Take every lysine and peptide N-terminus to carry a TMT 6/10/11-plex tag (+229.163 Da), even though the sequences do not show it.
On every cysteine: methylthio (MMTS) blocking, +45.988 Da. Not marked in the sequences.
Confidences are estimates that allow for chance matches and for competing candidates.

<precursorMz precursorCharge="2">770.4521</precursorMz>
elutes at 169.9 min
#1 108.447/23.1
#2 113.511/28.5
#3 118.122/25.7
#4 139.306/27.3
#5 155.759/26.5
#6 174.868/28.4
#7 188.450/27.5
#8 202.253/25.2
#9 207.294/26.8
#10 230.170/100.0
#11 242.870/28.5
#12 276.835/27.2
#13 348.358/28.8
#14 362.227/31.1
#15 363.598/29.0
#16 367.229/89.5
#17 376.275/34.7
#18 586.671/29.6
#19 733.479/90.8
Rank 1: HLPDDPLFK [highly likely, 90%]
Elemental formula: C67[13C]8H116N14[15N]2O18 | Theoretical neutral mass: 1538.8863 Da | Intensity explained: 43% | From protein: Citrate synthase (CS, A0A5F9DU85) | Taxon: Oryctolagus cuniculus
Assignments:
y1+	376.275
y4+	733.479
b1+	367.229
tag ion	230.170

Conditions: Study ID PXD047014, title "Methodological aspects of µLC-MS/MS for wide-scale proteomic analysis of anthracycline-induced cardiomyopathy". The sample analysed here came from Oryctolagus cuniculus. Sample details: strain: New Zealand White; material: left ventricular myocardium; tmt channels: daunorubicin-treated and saline control, 3 animals each. Digestion of the proteins employed trypsin. Instrument: Q Exactive (fragmentation by HCD).